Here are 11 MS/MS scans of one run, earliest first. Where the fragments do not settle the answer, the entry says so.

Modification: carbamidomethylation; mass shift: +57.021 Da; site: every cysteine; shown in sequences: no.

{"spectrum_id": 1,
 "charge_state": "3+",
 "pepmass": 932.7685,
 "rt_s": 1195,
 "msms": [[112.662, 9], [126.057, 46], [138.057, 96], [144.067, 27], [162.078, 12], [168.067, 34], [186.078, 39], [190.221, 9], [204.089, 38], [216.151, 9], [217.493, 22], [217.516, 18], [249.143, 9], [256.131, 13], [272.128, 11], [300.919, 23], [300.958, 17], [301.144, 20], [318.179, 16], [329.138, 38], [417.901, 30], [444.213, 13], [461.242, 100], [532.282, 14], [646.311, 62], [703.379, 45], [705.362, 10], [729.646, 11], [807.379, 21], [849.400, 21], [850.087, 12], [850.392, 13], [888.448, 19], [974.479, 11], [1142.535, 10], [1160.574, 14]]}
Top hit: no peptide assigned
Neutral mass: 2795.284 Da

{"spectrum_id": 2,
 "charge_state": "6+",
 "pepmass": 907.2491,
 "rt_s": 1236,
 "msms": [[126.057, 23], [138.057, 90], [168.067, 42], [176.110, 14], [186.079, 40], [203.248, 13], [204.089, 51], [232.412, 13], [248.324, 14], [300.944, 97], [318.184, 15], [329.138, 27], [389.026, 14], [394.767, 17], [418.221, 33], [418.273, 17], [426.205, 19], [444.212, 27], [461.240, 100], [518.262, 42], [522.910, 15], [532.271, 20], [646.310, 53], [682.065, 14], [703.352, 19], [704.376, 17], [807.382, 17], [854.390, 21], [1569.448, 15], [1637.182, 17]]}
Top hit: not identified
Neutral mass: 5437.451 Da

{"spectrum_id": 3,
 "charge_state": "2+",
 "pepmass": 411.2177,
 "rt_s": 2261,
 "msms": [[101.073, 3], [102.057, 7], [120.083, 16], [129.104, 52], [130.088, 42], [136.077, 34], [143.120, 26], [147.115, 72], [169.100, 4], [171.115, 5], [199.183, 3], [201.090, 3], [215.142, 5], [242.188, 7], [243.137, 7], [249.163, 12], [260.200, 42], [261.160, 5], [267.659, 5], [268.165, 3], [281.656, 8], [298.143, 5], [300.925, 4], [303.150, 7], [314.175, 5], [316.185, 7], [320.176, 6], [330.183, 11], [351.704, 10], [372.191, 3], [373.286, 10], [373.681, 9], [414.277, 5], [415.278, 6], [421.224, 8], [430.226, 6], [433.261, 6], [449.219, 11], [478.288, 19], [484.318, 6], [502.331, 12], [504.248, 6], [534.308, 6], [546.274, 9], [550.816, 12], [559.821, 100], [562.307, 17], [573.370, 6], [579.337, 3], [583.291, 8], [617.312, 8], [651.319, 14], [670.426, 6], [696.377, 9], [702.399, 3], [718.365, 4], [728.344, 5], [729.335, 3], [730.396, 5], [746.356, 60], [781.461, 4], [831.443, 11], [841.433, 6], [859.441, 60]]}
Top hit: GLFDQNK [0.50]; else anything else [0.50]
Neutral mass: 820.421 Da
Explained peaks:
101.073,Q immonium
120.083,F immonium
129.104,y1-H2O
130.088,y1-NH3
143.120,a2
147.115,y1
171.115,b2
261.160,y2
372.191,y3-NH3
504.248,y4
651.319,y5

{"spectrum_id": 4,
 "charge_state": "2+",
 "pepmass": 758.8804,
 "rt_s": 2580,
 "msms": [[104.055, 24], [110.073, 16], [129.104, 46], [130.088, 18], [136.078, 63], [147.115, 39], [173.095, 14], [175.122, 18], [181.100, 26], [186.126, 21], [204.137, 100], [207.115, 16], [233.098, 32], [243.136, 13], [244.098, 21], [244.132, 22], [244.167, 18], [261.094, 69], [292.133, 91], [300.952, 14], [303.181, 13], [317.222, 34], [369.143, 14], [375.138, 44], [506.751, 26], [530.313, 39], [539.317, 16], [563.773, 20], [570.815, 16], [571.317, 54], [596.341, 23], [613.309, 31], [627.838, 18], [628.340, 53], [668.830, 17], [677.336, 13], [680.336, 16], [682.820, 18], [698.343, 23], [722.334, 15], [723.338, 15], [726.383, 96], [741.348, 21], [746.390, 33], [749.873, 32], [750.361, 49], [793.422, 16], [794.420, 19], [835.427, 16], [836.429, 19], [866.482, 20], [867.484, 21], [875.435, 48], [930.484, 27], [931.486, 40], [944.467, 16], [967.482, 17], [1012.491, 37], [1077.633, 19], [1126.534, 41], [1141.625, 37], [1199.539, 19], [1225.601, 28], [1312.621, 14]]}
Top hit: unassigned
Neutral mass: 1515.746 Da

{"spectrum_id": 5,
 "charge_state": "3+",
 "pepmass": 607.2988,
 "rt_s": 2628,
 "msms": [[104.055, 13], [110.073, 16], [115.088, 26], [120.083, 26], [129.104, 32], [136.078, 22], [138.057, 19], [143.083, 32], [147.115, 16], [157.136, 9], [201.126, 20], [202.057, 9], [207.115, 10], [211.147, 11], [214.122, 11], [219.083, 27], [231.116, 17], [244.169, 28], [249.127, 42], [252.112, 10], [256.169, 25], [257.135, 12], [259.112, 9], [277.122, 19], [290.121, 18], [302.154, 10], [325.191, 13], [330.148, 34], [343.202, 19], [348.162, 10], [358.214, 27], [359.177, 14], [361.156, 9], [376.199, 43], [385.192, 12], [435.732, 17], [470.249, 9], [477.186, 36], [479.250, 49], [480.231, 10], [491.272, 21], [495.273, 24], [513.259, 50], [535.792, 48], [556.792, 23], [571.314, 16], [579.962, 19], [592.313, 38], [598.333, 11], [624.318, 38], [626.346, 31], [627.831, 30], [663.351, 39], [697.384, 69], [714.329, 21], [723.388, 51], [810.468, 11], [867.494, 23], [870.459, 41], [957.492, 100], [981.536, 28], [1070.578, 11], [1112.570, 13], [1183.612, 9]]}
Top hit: EFAM(+15.99)AAAMNGIALHGGSR [0.99]
Chemical formula: C76H122N24O24S2 | Precursor mass error: +13.2 ppm | Neutral mass: 1818.875 Da
Explained peaks:
104.055,M immonium
110.073,H immonium
115.088,internal AA-CO
120.083,F immonium
143.083,internal AA
214.122,internal AAA
219.083,internal AM(+15.99)
249.127,a2
252.112,internal HGG
257.135,y5++
259.112,b2-H2O
277.122,b2
290.121,internal AM(+15.99)A
302.154,y3-NH3
330.148,b3-H2O
348.162,b3
361.156,internal AM(+15.99)AA
376.199,y4
477.186,b4-H2O
491.272,y10++
513.259,y5
556.792,y11++
592.313,y12++
626.346,y6
627.831,y13++
663.351,y14++
697.384,y7
714.329,b14-NH3++
810.468,y8
867.494,y9
981.536,y10
1112.570,y11
1183.612,y12

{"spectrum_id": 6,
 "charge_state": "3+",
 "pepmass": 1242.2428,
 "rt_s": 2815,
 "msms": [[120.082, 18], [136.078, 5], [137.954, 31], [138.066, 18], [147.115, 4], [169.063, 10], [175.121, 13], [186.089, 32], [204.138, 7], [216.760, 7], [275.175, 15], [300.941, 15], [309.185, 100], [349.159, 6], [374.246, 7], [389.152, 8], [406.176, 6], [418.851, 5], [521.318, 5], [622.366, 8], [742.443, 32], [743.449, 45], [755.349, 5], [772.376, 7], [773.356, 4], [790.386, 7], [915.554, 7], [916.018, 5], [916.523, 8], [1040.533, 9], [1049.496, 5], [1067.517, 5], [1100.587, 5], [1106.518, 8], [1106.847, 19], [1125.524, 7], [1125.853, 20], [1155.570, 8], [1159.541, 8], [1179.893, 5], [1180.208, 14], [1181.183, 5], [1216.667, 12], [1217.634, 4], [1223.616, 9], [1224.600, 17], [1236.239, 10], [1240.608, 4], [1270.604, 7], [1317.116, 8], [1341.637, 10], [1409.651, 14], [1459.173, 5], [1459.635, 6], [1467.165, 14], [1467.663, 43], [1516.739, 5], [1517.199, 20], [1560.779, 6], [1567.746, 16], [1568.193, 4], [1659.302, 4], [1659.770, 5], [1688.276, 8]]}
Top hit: unknown
Neutral mass: 3723.707 Da

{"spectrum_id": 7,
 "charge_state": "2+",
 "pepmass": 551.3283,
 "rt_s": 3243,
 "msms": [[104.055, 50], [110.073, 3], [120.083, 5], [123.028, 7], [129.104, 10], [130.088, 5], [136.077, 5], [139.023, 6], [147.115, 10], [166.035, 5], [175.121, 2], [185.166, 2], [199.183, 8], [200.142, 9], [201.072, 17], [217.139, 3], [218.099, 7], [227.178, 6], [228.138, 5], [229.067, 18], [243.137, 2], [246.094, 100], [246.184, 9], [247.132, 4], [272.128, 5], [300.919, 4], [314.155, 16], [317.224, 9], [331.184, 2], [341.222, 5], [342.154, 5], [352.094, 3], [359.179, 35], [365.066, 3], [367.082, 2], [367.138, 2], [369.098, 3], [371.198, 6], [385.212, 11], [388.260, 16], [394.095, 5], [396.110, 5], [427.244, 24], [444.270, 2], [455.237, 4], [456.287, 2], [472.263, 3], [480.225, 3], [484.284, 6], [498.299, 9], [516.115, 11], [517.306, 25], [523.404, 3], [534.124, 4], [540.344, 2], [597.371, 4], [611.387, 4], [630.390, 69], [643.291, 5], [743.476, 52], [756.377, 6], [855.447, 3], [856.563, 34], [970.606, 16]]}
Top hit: MNLLIEAAVK [0.99]
Chemical formula: C49H88N12O14S | Precursor mass error: +14.2 ppm | Neutral mass: 1100.642 Da
Explained peaks:
104.055,M immonium
129.104,y1-H2O
130.088,y1-NH3
147.115,y1
199.183,internal LL-CO
200.142,internal NL-CO
218.099,a2
227.178,internal LL
228.138,internal NL
229.067,b2-NH3
243.137,internal IE
246.094,b2
246.184,y2
272.128,internal EAA
317.224,y3
331.184,a3
341.222,internal NLL
342.154,b3-NH3
359.179,b3
371.198,internal EAAV
385.212,internal IEAA
388.260,y4
444.270,a4
455.237,b4-NH3
472.263,b4
517.306,y5
630.390,y6
743.476,y7
856.563,y8
970.606,y9

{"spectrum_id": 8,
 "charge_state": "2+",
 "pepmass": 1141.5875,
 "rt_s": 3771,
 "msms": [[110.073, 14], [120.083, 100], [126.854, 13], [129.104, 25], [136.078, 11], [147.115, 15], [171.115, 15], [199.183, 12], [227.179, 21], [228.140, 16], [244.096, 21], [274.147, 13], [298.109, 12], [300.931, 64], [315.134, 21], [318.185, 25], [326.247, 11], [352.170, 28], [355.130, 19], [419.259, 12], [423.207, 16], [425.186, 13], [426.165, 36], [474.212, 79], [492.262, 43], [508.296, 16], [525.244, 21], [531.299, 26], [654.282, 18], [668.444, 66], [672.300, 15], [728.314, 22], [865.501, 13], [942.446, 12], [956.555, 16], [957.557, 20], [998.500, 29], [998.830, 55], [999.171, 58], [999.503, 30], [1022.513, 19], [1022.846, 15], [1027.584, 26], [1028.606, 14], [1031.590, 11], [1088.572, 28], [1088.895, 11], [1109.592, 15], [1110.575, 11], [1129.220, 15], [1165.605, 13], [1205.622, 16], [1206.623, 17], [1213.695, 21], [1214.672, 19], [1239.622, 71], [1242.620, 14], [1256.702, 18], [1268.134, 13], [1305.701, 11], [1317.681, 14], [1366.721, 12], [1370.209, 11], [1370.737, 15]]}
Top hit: unidentified
Neutral mass: 2281.160 Da

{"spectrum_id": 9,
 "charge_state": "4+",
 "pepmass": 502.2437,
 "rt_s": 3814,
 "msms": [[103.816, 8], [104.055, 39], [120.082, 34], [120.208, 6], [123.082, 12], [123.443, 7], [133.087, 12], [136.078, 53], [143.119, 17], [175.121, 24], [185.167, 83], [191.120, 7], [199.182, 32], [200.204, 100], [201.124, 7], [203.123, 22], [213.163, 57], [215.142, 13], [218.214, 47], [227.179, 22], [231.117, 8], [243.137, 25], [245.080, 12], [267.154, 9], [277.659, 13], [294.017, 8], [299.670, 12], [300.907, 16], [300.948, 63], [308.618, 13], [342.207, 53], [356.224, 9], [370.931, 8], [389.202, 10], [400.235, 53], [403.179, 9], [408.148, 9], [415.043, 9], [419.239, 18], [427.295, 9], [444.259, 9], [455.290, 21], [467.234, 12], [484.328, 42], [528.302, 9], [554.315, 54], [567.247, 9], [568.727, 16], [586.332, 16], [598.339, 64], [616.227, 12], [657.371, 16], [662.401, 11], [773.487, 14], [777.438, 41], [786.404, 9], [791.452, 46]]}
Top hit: no peptide assigned
Neutral mass: 2004.946 Da

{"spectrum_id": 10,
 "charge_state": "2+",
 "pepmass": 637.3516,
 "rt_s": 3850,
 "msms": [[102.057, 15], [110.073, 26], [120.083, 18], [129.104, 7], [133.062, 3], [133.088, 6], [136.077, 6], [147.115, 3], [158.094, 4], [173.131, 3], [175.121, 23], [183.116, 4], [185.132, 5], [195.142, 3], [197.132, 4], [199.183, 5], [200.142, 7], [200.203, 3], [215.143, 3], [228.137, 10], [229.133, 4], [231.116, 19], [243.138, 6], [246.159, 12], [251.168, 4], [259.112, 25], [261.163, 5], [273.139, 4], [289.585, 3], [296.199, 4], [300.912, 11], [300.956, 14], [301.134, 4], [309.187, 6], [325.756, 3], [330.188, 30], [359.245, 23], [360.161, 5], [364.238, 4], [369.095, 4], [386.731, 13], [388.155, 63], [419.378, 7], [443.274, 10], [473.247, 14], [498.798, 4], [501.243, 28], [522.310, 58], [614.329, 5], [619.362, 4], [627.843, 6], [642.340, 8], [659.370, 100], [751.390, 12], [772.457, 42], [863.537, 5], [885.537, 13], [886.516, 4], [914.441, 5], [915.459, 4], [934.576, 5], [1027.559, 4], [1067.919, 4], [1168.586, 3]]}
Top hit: unknown
Neutral mass: 1272.689 Da

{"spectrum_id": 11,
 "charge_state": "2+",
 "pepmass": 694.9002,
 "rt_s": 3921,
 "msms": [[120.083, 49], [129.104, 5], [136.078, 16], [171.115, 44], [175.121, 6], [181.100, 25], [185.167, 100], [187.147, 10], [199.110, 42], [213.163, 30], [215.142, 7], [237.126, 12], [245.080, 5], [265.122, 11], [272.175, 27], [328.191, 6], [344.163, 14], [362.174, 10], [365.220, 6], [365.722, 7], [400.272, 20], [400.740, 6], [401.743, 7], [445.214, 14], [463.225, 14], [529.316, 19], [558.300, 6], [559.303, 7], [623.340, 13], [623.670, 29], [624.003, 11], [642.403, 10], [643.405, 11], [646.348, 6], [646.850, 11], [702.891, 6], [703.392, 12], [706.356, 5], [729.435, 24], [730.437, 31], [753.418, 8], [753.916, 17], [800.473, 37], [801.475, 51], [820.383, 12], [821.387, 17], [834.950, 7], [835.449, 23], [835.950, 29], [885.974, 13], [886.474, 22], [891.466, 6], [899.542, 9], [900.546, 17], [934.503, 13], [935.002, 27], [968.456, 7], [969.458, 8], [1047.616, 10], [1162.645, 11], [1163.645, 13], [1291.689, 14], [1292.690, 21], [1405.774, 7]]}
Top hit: unidentified
Neutral mass: 1387.786 Da

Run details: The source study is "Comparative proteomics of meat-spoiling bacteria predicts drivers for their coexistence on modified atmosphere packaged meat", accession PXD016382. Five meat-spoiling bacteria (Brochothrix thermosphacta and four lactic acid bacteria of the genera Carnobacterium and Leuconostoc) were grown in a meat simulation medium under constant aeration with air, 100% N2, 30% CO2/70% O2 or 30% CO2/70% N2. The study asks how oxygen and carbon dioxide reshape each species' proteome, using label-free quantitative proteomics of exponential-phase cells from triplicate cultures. Recorded for this sample: material: bacterial cells; medium: meat simulation medium; time: exponential growth phase. Protease: trypsin. Instrument: Q Exactive HF-X (fragmentation by HCD).